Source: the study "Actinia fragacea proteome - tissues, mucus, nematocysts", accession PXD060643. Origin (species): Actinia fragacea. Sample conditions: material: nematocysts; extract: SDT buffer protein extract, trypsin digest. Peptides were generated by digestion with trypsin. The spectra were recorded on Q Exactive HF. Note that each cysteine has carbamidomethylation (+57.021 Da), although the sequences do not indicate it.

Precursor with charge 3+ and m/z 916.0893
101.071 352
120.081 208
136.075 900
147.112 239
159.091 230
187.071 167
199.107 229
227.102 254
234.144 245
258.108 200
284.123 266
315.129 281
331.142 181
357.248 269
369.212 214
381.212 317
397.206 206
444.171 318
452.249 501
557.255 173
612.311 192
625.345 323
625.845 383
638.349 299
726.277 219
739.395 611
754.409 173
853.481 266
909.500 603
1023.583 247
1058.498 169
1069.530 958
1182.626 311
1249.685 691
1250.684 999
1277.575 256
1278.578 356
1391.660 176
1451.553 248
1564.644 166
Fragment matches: 101.07 [imm. Q]; 120.08 [imm. F]; 136.08 [imm. Y]; 147.11 [y(1)]; 187.07 [b(2)]; 234.14 [y(2)]; 258.11 [internal QE]; 315.13 [b(3)]; 331.14 [internal ICG]; 381.21 [y(3)]; 444.17 [b(4)]; 452.25 [y(4)]; 557.26 [b(5)]; 638.35 [y(6)]; 726.28 [b(12)^2]; 739.40 [y(7)]; 909.50 [y(9)]; 1069.53 [y(10)]; 1451.55 [b(12)]; 1564.64 [b(13)]
Assignment: ADQELMM(+15.99)YSHDNIICGITSVAFSK (prob. 0.55); or ADQELM(+15.99)MYSHDNIICGITSVAFSK (prob. 0.45)